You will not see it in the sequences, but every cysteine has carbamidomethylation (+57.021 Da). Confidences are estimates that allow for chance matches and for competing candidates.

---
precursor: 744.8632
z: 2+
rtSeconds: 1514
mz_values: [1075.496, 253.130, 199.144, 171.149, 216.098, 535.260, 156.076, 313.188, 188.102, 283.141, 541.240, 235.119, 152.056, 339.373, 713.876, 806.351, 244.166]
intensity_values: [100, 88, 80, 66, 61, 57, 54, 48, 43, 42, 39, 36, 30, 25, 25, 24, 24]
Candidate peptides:
- VVNTPGQSGNPANPH 0.90
Elemental formula: C62H97N21O22 | Monoisotopic mass: 1487.7117 Da | Precursor error: +0.1 ppm | Bonds covered: 6 of 14 | Source protein: Penicillin amidase (Peptidase S45) (Rmet_5635, Q1LBI2) | Residues: 762-776 | Organism: Cupriavidus metallidurans | Neutral mass: 1487.712 Da | Peptide ends: one end was not made by the enzyme
Interpreted peaks:
y11 1075.496
y2 253.130
b2 199.144
a2 171.149
internal NT 216.098
y5 535.260
y1 156.076
b3 313.188
internal NT-CO 188.102
internal PGQ 283.141
internal PGQSGN 541.240
y2-H2O 235.119

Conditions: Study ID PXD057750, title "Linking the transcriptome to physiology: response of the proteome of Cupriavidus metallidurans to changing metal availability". The material is from Cupriavidus metallidurans CH34. Sample conditions: medium: Tris-buffered mineral salt medium with sodium gluconate. Proteins were proteolysed with trypsin. The measurements used Orbitrap Exploris 480 as the mass spectrometer and HCD for fragmentation.